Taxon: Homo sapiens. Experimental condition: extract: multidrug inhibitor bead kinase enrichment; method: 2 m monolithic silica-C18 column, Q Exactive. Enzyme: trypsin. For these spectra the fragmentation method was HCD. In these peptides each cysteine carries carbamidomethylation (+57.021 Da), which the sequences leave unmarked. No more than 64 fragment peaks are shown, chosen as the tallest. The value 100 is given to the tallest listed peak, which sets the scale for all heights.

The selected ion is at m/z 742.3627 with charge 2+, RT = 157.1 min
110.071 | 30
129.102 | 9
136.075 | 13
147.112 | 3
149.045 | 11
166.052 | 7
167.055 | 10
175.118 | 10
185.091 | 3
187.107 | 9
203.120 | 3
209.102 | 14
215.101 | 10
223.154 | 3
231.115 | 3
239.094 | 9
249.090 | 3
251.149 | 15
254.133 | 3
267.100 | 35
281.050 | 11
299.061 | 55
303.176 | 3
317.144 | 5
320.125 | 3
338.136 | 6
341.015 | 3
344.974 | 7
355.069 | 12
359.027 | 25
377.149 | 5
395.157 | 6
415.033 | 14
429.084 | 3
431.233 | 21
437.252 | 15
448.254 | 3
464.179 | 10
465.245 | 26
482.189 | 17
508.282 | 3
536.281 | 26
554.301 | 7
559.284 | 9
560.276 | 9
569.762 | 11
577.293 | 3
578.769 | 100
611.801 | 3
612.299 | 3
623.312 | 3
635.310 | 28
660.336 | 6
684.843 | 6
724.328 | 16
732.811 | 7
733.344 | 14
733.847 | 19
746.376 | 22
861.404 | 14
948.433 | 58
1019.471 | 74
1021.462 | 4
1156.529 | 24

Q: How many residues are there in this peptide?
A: It has 14 residues.

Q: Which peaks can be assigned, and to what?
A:
* 175.118 = y(1) +R
* 303.176 = y(2) +Q
* 431.233 = y(4) +GA
* 560.276 = y(5) +E
* 746.376 = y(7) +SV
* 861.404 = y(8) +D
* 948.433 = y(9) +S
* 1019.471 = y(10) +A
* 1156.529 = y(11) +H
* 578.769 = y(11)^2
* 635.310 = y(12)^2 +I
* 684.843 = y(13)^2 +V
* 215.101 = b(2) +N[Deamidated]V
* 465.245 = b(4) +IH
* 536.281 = b(5) +A
* 623.312 = b(6) +S
* 569.762 = y(11)-H2O^2
* 187.107 = a(2)
* 437.252 = a(4)
* 508.282 = a(5)
* 733.847 = p-NH3^2
* 209.102 = internal-HA
* 223.154 = internal-IH-CO
* 251.149 = internal-IH
* 110.071 = Imm-H

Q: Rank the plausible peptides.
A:
1. N[Deamidated]VIHASDSVEGAQR: fairly high, 90%

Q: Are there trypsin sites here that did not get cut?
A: No missed sites.

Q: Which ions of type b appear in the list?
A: b2, b4, b5 and b6.